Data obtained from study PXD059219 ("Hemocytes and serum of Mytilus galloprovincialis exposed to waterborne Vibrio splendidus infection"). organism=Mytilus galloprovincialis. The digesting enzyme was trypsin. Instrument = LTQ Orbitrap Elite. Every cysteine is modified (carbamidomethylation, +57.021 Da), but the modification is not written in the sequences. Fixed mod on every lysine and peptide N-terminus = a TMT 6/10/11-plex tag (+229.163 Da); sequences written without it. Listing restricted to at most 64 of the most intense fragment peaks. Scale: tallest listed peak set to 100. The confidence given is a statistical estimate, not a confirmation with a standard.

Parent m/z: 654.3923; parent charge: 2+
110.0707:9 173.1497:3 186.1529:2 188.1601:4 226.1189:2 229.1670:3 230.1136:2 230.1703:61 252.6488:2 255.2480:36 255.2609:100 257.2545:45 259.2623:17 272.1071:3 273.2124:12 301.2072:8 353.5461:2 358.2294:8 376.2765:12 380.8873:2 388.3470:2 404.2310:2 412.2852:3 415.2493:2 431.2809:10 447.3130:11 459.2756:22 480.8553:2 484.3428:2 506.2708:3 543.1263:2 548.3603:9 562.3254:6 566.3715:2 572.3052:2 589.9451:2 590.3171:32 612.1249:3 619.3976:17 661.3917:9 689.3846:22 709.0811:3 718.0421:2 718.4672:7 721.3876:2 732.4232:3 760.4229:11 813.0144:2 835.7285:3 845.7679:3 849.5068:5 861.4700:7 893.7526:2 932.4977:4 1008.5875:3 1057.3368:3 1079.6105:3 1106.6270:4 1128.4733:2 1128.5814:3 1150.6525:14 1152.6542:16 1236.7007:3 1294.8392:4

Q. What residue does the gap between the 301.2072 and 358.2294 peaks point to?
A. Gap of 57.0222 observed, consistent with residue mass 57.0215 for glycine (G).

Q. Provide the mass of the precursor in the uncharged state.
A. 1306.770 Da [(m/z − 1.00728) × 2].

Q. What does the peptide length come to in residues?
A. It has 9 residues.

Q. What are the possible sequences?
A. AGTMVATAK, 0.99

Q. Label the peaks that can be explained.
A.
- whole tag, 230.1703
- a1, 273.2124
- b1, 301.2072
- b2, 358.2294
- y1, 376.2765
- a3, 431.2809
- y2, 447.3130
- b3, 459.2756
- y3, 548.3603
- a4, 562.3254
- b4-H2O, 572.3052
- b4, 590.3171
- y4, 619.3976
- a5, 661.3917
- b5, 689.3846
- y5, 718.4672
- a6, 732.4232
- b6, 760.4229
- y6, 849.5068
- b7, 861.4700

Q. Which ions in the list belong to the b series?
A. b1, b2, b3, b4, b5, b6 and b7.

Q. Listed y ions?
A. y1, y2, y3, y4, y5 and y6.